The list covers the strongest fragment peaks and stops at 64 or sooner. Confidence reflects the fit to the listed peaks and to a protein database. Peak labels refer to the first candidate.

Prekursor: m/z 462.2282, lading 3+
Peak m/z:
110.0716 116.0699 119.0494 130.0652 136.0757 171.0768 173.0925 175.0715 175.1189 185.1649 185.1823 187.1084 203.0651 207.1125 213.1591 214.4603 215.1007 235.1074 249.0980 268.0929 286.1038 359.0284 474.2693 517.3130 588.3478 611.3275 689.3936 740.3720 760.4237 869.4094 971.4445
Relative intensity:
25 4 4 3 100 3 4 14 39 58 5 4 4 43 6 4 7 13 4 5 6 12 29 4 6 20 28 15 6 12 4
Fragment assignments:
110.0716: imm(H)
175.0715: int DS-CO
175.1189: y1
185.1649: a2
187.1084: int VD-CO
203.0651: int DS
213.1591: b2
215.1007: int VD
474.2693: y4
611.3275: y5
740.3720: y6
869.4094: y7
Peptide call: IVDSTEEHGLER (99%)
PTMs: none
Chemical formula: C57H93N17O23
Mass error: -0.2 ppm
Bond coverage: 6 of 11
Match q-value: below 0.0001
Neutral mass: 1383.663 Da

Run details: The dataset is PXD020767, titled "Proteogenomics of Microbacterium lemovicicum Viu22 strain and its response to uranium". The sample originates from Microbacterium sp. LEw-1055. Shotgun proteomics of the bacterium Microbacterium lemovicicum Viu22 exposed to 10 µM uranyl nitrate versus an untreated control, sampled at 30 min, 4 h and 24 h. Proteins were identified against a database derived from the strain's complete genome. Recorded for this sample: strain: Viu22. Peptides were generated by digestion with trypsin. The instrument used was Q Exactive HF.